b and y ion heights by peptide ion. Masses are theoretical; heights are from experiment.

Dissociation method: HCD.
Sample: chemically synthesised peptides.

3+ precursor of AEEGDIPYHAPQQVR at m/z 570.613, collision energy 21
> 201.087[37.0] = b2
> 330.130[6.0] = b3
> 418.230[1.0] = y7^2
> 502.178[2.0] = b5
> 548.288[34.0] = y9^2
> 604.830[11.0] = y10^2
> 615.262[2.0] = b6
> 627.357[3.0] = y5
> 662.344[6.0] = y11^2
> 690.855[39.0] = y12^2
> 698.394[2.0] = y6
> 755.376[100.0] = y13^2
> 819.897[3.0] = y14^2

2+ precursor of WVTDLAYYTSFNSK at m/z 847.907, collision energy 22
> 147.113[3.0] = y1
> 234.145[7.0] = y2
> 286.155[75.0] = b2
> 348.188[11.0] = y3
> 387.203[18.0] = b3
> 495.256[12.0] = y4
> 502.230[22.0] = b4
> 582.288[27.0] = y5
> 597.295[8.0] = y10^2
> 615.314[38.0] = b5
> 683.336[37.0] = y6
> 686.351[41.0] = b6
> 705.333[10.0] = y12^2
> 846.399[71.0] = y7
> 849.414[21.0] = b7
> 1009.463[100.0] = y8
> 1012.477[12.0] = b8
> 1080.500[97.0] = y9
> 1113.525[7.0] = b9
> 1193.584[20.0] = y10
> 1308.611[22.0] = y11
> 1409.658[95.0] = y12
> 1508.727[5.0] = y13

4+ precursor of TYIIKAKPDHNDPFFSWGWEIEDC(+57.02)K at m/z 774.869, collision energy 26
> 147.113[16.0] = y1
> 265.118[25.0] = b2
> 307.143[47.0] = y2
> 378.202[26.0] = b3
> 422.170[27.0] = y3
> 490.213[20.0] = y7^2
> 551.213[61.0] = y4
> 611.763[11.0] = y9^2
> 625.653[15.0] = b16^3
> 664.297[100.0] = y5
> 687.679[10.0] = b17^3
> 690.419[6.0] = b6
> 698.865[22.0] = b12^2
> 706.686[8.0] = b18^3
> 747.391[12.0] = b13^2
> 793.340[88.0] = y6
> 818.513[6.0] = b7
> 820.925[48.0] = b14^2
> 894.459[45.0] = b15^2
> 937.975[73.0] = b16^2
> 979.419[44.0] = y7
> 1031.015[24.0] = b17^2
> 1036.440[74.0] = y8
> 1059.526[84.0] = b18^2
> 1152.565[17.0] = b19^2
> 1217.087[17.0] = b20^2
> 1222.520[17.0] = y9
> 1309.552[9.0] = y10
> 1396.722[8.0] = b12

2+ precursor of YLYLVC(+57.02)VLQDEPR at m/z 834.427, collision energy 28
> 175.119[27.0] = y1
> 272.172[27.0] = y2
> 277.155[55.0] = b2
> 440.218[54.0] = b3
> 553.302[9.0] = b4
> 644.300[26.0] = y5
> 652.370[7.0] = b5
> 696.353[7.0] = y11^2
> 757.384[30.0] = y6
> 812.401[28.0] = b6
> 856.452[11.0] = y7
> 1016.483[100.0] = y8
> 1115.551[57.0] = y9
> 1228.635[12.0] = y10
> 1391.699[10.0] = y11

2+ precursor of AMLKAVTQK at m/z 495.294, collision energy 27
> 147.113[50.0] = y1
> 203.085[75.0] = b2
> 394.255[100.0] = y7^2
> 459.776[50.0] = y8^2
> 546.325[100.0] = y5
> 614.369[25.0] = b6
> 674.420[100.0] = y6
> 787.504[100.0] = y7

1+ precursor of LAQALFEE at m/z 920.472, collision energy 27
> 185.128[17.0] = b2
> 313.187[70.0] = b3
> 384.224[100.0] = b4
> 424.171[13.0] = y3
> 497.308[61.0] = b5
> 537.255[10.0] = y4
> 608.293[6.0] = y5
> 644.377[31.0] = b6
> 736.351[11.0] = y6
> 773.419[16.0] = b7

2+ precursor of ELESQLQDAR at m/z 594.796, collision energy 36
> 175.119[17.0] = y1
> 243.134[24.0] = b2
> 246.156[100.0] = y2
> 361.183[27.0] = y3
> 372.177[3.0] = b3
> 489.242[39.0] = y4
> 602.326[58.0] = y5
> 730.384[19.0] = y6
> 817.416[69.0] = y7
> 946.459[49.0] = y8

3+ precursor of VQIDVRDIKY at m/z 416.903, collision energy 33
> 182.081[100.0] = y1
> 228.134[75.0] = b2
> 310.176[68.1] = y2
> 347.698[2.8] = y5^2
> 397.232[68.1] = y6^2
> 423.260[25.0] = y3
> 454.745[13.9] = y7^2
> 511.287[26.4] = y8^2
> 538.287[4.2] = y4
> 575.317[8.3] = y9^2
> 694.388[18.1] = y5
> 793.457[48.6] = y6
> 826.442[6.9] = b7
> 908.484[100.0] = y7
> 1021.568[6.9] = y8

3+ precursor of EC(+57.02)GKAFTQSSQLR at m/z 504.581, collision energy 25
> 175.119[6.5] = y1
> 252.150[2.2] = y4^2
> 288.203[8.7] = y2
> 290.081[6.5] = b2
> 295.666[4.3] = y5^2
> 359.696[6.5] = y6^2
> 410.220[4.3] = y7^2
> 416.262[13.0] = y3
> 503.294[41.3] = y4
> 583.320[2.2] = y10^2
> 590.326[100.0] = y5
> 611.831[47.8] = y11^2
> 691.846[8.7] = y12^2
> 693.302[2.2] = b6
> 718.384[23.9] = y6
> 794.350[2.2] = b7
> 819.432[6.5] = y7

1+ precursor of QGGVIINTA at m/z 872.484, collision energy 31
> 186.087[7.0] = b2
> 191.103[4.0] = y2
> 243.109[25.0] = b3
> 305.146[6.0] = y3
> 342.177[100.0] = b4
> 455.261[59.0] = b5
> 531.314[5.0] = y5
> 568.345[13.0] = b6
> 682.388[5.0] = b7
> 783.436[4.0] = b8

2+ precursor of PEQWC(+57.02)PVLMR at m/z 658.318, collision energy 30
> 175.119[23.0] = y1
> 227.103[53.0] = b2
> 306.159[5.0] = y2
> 355.161[72.0] = b3
> 388.201[2.0] = y6^2
> 419.243[12.0] = y3
> 541.241[12.0] = b4
> 545.270[3.0] = y8^2
> 615.365[100.0] = y5
> 701.271[11.0] = b5
> 775.395[83.0] = y6
> 961.475[80.0] = y7
> 1089.533[60.0] = y8
> 1218.576[26.0] = y9